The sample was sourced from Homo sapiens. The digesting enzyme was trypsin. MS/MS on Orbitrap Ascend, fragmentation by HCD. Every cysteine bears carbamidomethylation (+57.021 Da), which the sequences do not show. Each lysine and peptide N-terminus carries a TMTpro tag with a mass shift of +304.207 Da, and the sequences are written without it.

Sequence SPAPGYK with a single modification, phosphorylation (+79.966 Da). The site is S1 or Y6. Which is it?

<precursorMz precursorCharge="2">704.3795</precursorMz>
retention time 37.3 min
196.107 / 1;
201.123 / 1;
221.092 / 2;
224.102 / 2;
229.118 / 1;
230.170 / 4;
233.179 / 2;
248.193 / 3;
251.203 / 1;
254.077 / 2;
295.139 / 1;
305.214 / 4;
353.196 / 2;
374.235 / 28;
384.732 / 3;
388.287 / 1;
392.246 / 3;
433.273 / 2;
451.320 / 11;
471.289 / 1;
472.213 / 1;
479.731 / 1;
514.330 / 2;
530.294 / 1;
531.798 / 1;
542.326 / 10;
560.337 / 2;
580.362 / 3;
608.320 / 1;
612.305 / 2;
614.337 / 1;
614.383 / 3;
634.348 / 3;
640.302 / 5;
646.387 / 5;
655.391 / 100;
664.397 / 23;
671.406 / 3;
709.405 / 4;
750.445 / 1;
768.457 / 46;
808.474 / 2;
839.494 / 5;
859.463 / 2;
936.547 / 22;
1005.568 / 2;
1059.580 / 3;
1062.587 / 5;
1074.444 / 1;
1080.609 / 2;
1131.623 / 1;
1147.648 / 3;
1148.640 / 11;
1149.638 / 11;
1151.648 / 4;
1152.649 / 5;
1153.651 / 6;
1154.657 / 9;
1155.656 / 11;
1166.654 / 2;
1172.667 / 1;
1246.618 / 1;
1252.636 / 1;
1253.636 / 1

The modification is on S1: S(ph)PAPGYK. Ion evidence (b3 at 640.302, y4 at 768.457 and y6 at 936.547) fits S1, not Y6.

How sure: 99%
Ion assignments:
m/z 451.320: y1
m/z 614.383: y2
m/z 671.406: y3
m/z 768.457: y4
m/z 384.732: y4 2+
m/z 839.494: y5
m/z 936.547: y6
m/z 472.213: b1
m/z 640.302: b3
m/z 750.445: y4-H2O
m/z 471.289: b2-H3PO4
m/z 542.326: b3-H3PO4
m/z 859.463: b6-H3PO4
m/z 612.305: a3
m/z 655.391: precursor-H3PO4 2+
m/z 221.092: int GY
m/z 305.214: cleaved tag